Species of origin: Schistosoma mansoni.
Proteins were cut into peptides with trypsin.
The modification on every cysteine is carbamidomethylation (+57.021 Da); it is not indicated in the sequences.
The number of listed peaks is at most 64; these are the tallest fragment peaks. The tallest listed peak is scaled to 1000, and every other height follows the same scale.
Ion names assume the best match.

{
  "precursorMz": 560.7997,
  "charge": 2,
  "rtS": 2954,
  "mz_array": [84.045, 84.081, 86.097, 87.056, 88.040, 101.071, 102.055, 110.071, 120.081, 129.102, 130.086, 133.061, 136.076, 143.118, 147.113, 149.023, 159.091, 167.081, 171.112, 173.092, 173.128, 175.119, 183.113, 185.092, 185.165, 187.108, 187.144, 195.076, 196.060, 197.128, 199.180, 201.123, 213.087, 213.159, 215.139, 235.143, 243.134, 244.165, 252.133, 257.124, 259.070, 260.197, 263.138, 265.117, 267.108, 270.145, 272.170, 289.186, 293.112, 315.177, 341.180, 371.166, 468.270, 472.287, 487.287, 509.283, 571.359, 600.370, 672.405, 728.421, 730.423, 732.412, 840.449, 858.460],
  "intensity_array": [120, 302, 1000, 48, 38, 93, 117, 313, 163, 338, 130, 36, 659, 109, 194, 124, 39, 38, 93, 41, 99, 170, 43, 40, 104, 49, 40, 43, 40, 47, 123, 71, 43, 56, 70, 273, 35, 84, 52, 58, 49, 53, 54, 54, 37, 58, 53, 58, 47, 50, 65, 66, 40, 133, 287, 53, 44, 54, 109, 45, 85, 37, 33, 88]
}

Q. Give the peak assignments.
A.
147.11  y1
289.19  y3
487.29  y5
600.37  y6
858.46  y8
263.14  b2
129.10  y1-H2O
130.09  y1-NH3
201.12  y2-NH3
840.45  y8-H2O
235.14  a2
173.09  int. TA
215.14  int. EL-CO
243.13  int. EL
252.13  int. PTA-H2O
265.12  int. YE-CO
270.15  int. PTA
293.11  int. YE
341.18  int. PTAA
84.05  immonium E-H2O
84.08  immonium K-NH3
86.10  immonium L/I
102.06  immonium E
136.08  immonium Y

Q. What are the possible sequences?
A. VYEELPTAAK 99%

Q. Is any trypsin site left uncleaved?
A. Zero missed sites.

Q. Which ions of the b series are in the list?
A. b2.

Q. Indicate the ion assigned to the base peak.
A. The ion immonium L/I gives the peak at m/z 86.097; it corresponds to the immonium ion of leucine or isoleucine.